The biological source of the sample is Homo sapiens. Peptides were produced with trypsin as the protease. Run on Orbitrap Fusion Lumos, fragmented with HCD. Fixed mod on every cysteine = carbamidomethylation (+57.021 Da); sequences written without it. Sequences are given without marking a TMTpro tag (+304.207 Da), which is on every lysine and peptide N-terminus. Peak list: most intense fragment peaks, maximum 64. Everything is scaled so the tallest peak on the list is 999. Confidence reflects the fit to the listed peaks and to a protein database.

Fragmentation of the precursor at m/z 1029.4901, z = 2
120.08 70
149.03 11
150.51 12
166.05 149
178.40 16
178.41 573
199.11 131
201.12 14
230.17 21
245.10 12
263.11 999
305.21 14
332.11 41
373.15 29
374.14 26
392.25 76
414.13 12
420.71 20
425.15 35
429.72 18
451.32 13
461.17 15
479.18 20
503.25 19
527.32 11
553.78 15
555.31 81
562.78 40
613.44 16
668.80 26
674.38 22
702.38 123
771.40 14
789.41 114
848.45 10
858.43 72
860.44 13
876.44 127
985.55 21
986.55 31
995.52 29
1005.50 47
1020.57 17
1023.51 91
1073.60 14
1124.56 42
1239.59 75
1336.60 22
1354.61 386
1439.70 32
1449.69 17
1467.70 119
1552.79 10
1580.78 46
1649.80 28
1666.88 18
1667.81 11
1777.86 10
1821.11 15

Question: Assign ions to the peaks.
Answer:
166.05 → y1+ +M[+15.9949]
263.11 → y2+ +P
392.25 → b1+ +S
555.31 → b2+ +Y
702.38 → b3+ +F
789.41 → b4+ +S
876.44 → b5+ +S
1023.51 → b6+ +F
1124.56 → b7+ +T
1239.59 → b8+ +D
1354.61 → b9+ +D
1467.70 → b10+ +I
1580.78 → b11+ +I
1667.81 → b12+ +S
199.11 → y2-CH4SO+
245.10 → y2-H2O+
373.15 → y3-H2O+
374.14 → y3-NH3+
461.17 → y4-NH3+
771.40 → b4-H2O+
858.43 → b5-H2O+
1005.50 → b6-H2O+
1336.60 → b9-H2O+
1449.69 → b10-H2O+
1649.80 → b12-H2O+
1777.86 → b13-H2O+
527.32 → a2+
674.38 → a3+
848.45 → a5+
995.52 → a6+
1439.70 → a10+
1552.79 → a11+
201.12 → int IS
332.11 → int TDD
479.18 → int FTDD
120.08 → imm F
305.21 → whole tag

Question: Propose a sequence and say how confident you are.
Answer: SYFSSFTDDIISQPM[+15.9949]
How sure: almost certain, 99%

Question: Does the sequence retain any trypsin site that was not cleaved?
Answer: None.